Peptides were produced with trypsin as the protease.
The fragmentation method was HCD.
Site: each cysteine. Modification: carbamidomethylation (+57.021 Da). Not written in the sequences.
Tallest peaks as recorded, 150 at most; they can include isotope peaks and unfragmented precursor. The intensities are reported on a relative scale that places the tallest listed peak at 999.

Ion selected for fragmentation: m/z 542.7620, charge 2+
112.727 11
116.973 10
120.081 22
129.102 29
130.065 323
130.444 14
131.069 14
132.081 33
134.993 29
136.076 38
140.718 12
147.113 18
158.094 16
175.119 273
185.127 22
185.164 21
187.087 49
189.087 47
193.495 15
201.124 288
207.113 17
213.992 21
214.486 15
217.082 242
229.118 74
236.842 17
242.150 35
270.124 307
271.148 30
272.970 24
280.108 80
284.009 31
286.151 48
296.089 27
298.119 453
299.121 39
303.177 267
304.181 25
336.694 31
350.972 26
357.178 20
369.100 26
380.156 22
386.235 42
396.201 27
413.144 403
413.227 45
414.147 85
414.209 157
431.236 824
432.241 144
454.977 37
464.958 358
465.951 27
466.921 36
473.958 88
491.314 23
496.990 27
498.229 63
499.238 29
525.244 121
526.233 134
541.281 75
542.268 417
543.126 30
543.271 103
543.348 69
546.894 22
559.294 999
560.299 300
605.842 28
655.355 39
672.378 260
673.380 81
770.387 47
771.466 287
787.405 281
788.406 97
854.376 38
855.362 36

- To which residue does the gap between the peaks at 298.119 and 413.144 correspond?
  Gap: 115.025 | Match: aspartate (D) | Residue mass: 115.027

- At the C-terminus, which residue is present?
  That is arginine (R).

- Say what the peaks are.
  158.09  y(1)-NH3
175.12  y(1)
201.12  int. DL-CO
229.12  int. DL
242.15  int. LQ
270.12  a(2)
280.11  b(2)-H2O
286.15  y(2)-NH3
298.12  b(2)
299.12  b(2) M+1
303.18  y(2)
304.18  y(2) M+1
336.69  y(5)^2+
357.18  int. DLQ
413.14  b(3)
413.23  y(3)-H2O
414.15  b(3) M+1
414.21  y(3)-NH3
431.24  y(3)
432.24  y(3) M+1
526.23  b(4)
541.28  y(4)-H2O
559.29  y(4)
560.30  y(4) M+1
655.36  y(5)-NH3
672.38  y(5)
673.38  y(5) M+1
770.39  y(6)-NH3
787.41  y(6)
788.41  y(6) M+1

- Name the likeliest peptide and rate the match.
  [Gln->pyro-Glu]-QWDLQQQR
Match confidence: near certain, 99%